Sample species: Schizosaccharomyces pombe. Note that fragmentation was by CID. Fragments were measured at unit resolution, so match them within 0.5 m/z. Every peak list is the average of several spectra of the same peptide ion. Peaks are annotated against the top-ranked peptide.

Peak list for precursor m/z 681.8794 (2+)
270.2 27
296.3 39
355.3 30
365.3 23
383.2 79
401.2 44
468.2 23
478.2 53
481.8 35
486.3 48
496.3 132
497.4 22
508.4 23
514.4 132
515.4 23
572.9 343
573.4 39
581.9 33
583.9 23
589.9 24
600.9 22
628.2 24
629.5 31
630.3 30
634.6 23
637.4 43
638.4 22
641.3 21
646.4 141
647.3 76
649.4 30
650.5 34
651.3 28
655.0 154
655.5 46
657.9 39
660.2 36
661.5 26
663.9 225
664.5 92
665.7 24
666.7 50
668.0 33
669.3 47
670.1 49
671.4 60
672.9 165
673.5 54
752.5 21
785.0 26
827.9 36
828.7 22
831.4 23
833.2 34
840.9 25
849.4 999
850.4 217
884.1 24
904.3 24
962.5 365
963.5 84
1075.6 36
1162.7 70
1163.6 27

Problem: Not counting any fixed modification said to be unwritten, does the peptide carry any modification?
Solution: No modification to report.

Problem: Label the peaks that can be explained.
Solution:
508.4	y(4)+
637.4	y(5)+ +E
849.4	y(7)+ +PD
962.5	y(8)+ +L
481.8	y(8)++
1075.6	y(9)+ +I
1162.7	y(10)+ +S
401.2	b(4)+
514.4	b(5)+ +L
831.4	y(7)-H2O+
572.9	y(10)-H2O++
270.2	b(3)-H2O+
383.2	b(4)-H2O+
496.3	b(5)-H2O+
486.3	a(5)+
672.9	p-H2O++
497.4	b(5)-H2O+ iso1
515.4	b(5)+ iso1
638.4	y(5)+ iso1
850.4	y(7)+ iso1
963.5	y(8)+ iso1
1163.6	y(10)+ iso1

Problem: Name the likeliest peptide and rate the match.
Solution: LSSILPDEIFTK
Certainty: 99%
Alternatives: none